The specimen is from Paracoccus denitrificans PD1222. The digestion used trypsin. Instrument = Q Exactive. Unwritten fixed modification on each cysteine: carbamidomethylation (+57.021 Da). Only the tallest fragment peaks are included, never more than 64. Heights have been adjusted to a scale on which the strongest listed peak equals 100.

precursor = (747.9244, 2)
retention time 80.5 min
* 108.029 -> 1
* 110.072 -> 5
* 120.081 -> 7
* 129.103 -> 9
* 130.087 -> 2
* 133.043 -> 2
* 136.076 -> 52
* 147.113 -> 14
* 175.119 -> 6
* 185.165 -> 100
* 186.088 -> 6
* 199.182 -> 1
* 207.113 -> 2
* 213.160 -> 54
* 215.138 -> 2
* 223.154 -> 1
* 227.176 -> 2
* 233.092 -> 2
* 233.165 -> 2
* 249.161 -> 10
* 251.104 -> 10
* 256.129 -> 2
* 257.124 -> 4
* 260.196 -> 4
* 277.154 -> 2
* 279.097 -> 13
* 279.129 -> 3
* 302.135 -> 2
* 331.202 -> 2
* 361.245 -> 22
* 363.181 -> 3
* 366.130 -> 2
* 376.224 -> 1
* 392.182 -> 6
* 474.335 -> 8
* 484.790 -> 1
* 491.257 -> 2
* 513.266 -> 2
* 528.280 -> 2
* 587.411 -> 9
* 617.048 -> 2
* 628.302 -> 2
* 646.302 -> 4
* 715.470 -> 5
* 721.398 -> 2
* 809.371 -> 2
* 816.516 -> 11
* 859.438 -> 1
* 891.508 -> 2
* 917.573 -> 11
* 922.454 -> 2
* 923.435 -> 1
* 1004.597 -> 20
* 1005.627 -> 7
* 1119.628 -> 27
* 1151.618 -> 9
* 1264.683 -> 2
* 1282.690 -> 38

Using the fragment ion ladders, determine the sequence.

The precursor at m/z 747.9244 with charge 2+ has a neutral mass of 1493.834 Da.

y series, C-terminal end first, starting from the mass of water plus a proton (19.018):
y1 147.113: +128.095 = K
y2 260.196: +113.083 = L/I
y3 361.245: +101.049 = T
y4 474.335: +113.090 = L/I
y5 587.411: +113.076 = L/I
y6 715.470: +128.059 = Q
y7 816.516: +101.046 = T
y8 917.573: +101.057 = T
y9 1004.597: +87.024 = S
y10 1119.628: +115.031 = D
y11 1282.690: +163.062 = Y
From the final y ion to the full peptide (MH+): 212.15 = a gap that fits L/I + V (order open)

b ladder from the N-terminus, baseline proton = 1.007:
b2 213.160: +212.153 = a gap that fits L/I + V (order open)
b3 376.224: +163.064 = Y
b4 491.257: +115.033 = D

That gives <gap 212.153>YDSTTQLLTLK; these steps do not settle the rest. Leu and Ile weigh the same, so both are written L.

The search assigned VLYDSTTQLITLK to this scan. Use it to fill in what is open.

212.153 Da is VL, whose residues add up to 212.152.
Whole peptide: calculated 1493.834 Da, measured 1493.834.

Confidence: very strong
Fragment assignments:
- y1-H2O, 129.103
- y1-NH3, 130.087
- imm. Y, 136.076
- y1, 147.113
- a2, 185.165
- int LI-CO, 199.182
- b2, 213.160
- int IT, 215.138
- int LI, 227.176
- int LY-CO, 249.161
- int YD-CO, 251.104
- y2, 260.196
- int LY, 277.154
- int YD, 279.097
- y3, 361.245
- int YDS, 366.130
- b3, 376.224
- int LYD, 392.182
- y4, 474.335
- b4, 491.257
- y5, 587.411
- y6, 715.470
- y7, 816.516
- y8, 917.573
- y9, 1004.597
- y10, 1119.628
- y11-H2O, 1264.683
- y11, 1282.690
Likely co-fragmented peptide: ANASPYGLAAGVFTR, charge 2, m/z 747.89; its peaks: y1 175.119, b2 186.088, b3 257.124, y7 721.398, y9 891.508, y11 1151.618